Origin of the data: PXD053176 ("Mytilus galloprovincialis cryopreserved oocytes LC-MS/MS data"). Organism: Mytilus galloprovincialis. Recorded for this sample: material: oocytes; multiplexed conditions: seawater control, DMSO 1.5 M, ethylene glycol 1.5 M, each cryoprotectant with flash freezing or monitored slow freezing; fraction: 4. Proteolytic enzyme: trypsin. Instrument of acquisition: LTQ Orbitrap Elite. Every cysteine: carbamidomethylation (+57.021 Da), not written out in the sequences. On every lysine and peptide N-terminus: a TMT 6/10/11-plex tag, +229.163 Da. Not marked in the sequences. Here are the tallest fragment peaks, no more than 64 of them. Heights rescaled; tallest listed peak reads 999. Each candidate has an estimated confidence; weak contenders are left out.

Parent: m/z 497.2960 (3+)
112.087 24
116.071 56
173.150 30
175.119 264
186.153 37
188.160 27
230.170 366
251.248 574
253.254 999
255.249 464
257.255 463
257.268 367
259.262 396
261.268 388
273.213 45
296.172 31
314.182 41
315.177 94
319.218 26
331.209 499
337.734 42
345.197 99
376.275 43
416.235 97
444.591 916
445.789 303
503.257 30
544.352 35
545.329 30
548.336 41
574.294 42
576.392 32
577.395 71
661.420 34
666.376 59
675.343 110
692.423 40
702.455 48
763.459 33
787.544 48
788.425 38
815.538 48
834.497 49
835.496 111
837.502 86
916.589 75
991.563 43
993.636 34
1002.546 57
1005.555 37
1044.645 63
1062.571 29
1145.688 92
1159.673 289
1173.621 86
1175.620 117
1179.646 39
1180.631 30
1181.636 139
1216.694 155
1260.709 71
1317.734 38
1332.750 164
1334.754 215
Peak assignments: y1 at 175.12; y3 at 331.21; y5 at 503.26; y6 at 574.29; y7 at 675.34; y8 at 788.43; y9 at 1145.69; b1 at 345.20; b2 at 702.46; b3 at 815.54; b4 at 916.59; b6 at 1044.65; b7 at 1159.67; b8 at 1216.69; y3-NH3 at 314.18; a3 at 787.54; Imm-R-NH3 at 112.09; cleaved tag at 230.17
First choice: DKITAGDGVR - near certain
Molecular formula: C58[13C]8H114N16[15N]2O20 | Calculated mass: 1488.8666 Da | Matched intensity: 25% | Protein match: Phosphoribosylaminoimidazole carboxylase / phosphoribosylaminoimidazole-succinocarboxamide synthase (MGAL_10B064041, A0A8B6DDU4) | Protein's organism: Mytilus galloprovincialis | Neutral mass: 1488.866 Da